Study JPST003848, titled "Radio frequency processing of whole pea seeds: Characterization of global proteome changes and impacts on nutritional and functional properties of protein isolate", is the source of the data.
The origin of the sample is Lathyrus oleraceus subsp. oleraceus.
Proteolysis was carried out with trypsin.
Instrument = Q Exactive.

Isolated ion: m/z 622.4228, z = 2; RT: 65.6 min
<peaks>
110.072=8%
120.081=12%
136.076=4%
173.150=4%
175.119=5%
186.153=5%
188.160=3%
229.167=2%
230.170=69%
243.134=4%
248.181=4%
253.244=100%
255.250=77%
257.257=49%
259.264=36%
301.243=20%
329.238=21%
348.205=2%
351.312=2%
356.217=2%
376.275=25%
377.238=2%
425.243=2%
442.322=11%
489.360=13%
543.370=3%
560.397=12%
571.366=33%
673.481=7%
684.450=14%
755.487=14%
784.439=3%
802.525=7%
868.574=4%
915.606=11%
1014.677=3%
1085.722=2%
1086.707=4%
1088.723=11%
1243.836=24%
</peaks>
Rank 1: [TMT6plex]-VLELALK[TMT6plex], probability 0.99
Modifications: a TMT 6/10/11-plex tag on the N-terminus and a TMT 6/10/11-plex tag on K7
Formula: C53[13C]8H108N10[15N]2O14
Precursor error: -0.5 ppm
Share of listed intensity explained: 46%
Bond coverage: 6 of 6
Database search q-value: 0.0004
Precursor neutral mass: 1242.831 Da
Stretches of unproven order: none
Annotated peaks:
- 230.170: whole tag
- 571.366: b3
- 376.275: y1
- 1243.836: p
- 329.238: b1
- 301.243: a1
- 684.450: b4
- 755.487: b5
- 489.360: y2
- 560.397: y3
- 442.322: b2
- 915.606: y6
- 673.481: y4
- 802.525: y5
- 868.574: b6
- 543.370: a3
- 356.217: internal LEL